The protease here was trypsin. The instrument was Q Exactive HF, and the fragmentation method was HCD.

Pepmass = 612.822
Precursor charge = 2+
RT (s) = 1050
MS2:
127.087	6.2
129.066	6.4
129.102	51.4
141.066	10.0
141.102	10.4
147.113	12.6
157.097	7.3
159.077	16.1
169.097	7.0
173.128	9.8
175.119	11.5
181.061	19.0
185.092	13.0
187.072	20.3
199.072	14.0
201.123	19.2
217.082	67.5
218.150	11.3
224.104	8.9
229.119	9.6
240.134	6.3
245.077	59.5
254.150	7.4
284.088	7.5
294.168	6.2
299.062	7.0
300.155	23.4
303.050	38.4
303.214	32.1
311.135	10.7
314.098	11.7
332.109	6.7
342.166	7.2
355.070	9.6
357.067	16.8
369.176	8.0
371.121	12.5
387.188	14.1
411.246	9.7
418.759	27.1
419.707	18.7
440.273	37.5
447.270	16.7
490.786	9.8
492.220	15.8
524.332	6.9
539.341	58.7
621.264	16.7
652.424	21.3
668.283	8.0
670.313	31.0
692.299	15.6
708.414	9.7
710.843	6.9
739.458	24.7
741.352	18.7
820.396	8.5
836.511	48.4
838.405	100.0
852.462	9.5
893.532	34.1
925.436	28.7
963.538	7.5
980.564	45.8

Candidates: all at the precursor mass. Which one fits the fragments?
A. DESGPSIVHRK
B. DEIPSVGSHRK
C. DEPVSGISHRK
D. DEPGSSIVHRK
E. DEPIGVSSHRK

Option A. In terms of matched b and y ions, the counts are 14 for A, 6 for B, 6 for C, 9 for D and 6 for E.

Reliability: 99%
Peaks accounted for:
129.102  y1-18
147.113  y1
157.097  internal-PS-28
173.128  internal-SI-28
185.092  internal-PS
201.123  internal-SI
217.082  a2
245.077  b2
294.168  internal-HR
303.214  y2
314.098  b3-18
332.109  b3
371.121  b4-18
418.759  y7^2
440.273  y3
447.270  y8^2
490.786  y9^2
539.341  y4
652.424  y5
668.283  b7-18
739.458  y6
836.511  y7
893.532  y8
963.538  y9-17
980.564  y9